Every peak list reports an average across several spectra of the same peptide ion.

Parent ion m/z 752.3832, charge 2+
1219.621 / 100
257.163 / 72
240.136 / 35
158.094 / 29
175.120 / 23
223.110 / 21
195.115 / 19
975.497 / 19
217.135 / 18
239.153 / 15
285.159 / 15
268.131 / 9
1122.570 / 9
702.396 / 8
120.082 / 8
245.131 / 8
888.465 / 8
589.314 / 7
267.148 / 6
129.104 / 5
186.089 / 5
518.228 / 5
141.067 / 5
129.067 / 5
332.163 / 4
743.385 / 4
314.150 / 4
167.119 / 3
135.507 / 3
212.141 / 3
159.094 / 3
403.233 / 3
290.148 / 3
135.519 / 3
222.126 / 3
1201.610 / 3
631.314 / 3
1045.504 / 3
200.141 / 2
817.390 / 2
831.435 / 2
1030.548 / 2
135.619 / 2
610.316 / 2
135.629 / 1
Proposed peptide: (cam)-QVPFSGEIWIDR
Confidence: 0.99
Elemental formula: C69H102N18O20
Monoisotopic mass: 1502.7518 Da
Share of listed intensity explained: 74%
Order taken from the database: G6-E7
Peak labels:
* 175.120 = y1
* 290.148 = y2
* 403.233 = y3
* 589.314 = y4
* 702.396 = y5
* 888.465 = y7
* 975.497 = y8
* 1122.570 = y9
* 1219.621 = y10
* 610.316 = y10^2
* 186.089 = b1
* 285.159 = b2
* 1201.610 = y10-H2O
* 267.148 = b2-H2O
* 268.131 = b2-NH3
* 158.094 = a1
* 257.163 = a2
* 743.385 = p-H2O^2
* 217.135 = internal-PF-CO
* 245.131 = internal-PF
* 314.150 = internal-PFS-H2O
* 332.163 = internal-PFS
* 518.228 = internal-PFSGE
* 631.314 = internal-PFSGEI
* 120.082 = imm F
* 159.094 = imm W

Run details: The biological material was derived from Escherichia coli. How were the ions fragmented? By HCD.